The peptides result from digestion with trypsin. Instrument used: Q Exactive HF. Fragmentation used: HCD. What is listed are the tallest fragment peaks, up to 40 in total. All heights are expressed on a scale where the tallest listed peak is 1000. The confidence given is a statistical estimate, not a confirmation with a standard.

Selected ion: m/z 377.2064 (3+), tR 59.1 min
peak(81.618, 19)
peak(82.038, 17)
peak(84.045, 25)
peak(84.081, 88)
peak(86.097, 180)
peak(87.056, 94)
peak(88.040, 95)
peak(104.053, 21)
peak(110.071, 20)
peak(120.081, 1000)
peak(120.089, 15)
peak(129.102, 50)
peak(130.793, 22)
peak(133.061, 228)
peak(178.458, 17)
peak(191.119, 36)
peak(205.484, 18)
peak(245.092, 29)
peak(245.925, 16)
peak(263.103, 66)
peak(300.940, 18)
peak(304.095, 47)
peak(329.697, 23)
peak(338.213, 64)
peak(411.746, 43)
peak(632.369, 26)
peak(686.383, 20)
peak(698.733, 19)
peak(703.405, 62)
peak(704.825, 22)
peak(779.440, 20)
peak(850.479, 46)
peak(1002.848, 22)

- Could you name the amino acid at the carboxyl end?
  Asparagine (N)

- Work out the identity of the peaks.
    84.08 imm K-NH3
  86.10 imm L/I
  87.06 imm N
  88.04 imm D
  120.08 imm F
  129.10 b2^2
  133.06 y1
  263.10 y2-NH3
  632.37 b5
  686.38 b6-NH3
  703.41 b6
  850.48 b7

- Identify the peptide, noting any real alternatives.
  KKDFLAFFN - secure